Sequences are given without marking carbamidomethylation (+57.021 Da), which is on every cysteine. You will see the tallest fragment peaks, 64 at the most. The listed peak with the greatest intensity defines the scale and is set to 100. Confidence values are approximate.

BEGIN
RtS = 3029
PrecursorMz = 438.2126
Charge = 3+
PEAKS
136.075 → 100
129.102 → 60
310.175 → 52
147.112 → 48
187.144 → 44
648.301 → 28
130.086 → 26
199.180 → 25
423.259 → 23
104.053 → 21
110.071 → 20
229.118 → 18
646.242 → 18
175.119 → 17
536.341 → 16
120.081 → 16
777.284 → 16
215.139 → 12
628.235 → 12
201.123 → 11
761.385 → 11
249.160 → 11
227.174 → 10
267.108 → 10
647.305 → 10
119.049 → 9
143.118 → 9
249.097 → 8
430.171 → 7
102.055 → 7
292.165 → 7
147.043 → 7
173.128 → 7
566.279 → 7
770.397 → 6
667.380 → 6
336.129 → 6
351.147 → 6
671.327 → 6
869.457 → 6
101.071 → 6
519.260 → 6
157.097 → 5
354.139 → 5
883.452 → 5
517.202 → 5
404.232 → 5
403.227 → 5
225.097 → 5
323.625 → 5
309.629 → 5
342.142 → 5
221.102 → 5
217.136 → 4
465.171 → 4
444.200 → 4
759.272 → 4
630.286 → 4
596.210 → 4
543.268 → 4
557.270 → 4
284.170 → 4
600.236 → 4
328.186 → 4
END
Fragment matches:
imm. Y 136.075
y(1)-18 129.102
y(2) 310.175
y(1) 147.112
y(1)-17 130.086
internal-LL-28 199.180
y(3) 423.259
imm. M 104.053
imm. H 110.071
b(5) 646.242
y(4) 536.341
b(6) 777.284
b(5)-18 628.235
internal-LL 227.174
internal-EH 267.108
internal-EH-18 249.097
b(3) 430.171
imm. E 102.055
y(2)-18 292.165
y(9)-18^2+ 566.279
y(5) 667.380
internal-EHS-18 336.129
internal-EHS 354.139
y(7) 883.452
b(4) 517.202
internal-HS 225.097
b(5)^2+ 323.625
b(6)-18 759.272
Peptide call: YEHSEMLLYK (99%)
Modifications: none
Elemental formula: C60H89N13O18S
Intensity explained: 63%
Cleavages seen: 7 of 9
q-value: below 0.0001
Protein: Uncharacterized protein (AXG93_1865s1270, A0A176WGR3)
Species: Marchantia polymorpha

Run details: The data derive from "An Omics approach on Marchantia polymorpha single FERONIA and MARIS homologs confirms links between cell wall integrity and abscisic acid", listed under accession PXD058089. Sample species: Marchantia polymorpha. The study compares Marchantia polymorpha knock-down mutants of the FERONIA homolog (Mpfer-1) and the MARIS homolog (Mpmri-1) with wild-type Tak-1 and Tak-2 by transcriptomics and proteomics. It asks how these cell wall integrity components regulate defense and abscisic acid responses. Experimental condition: run type: fraction series; material: thallus with rhizoids; pooled conditions: Tak-1, Tak-2, Mpfer-1, Mpmri-1; extract: strong cation exchange fractionation; fraction: SCX fraction 8. Digest: trypsin. MS instrument: Q Exactive Plus | fragmentation: HCD.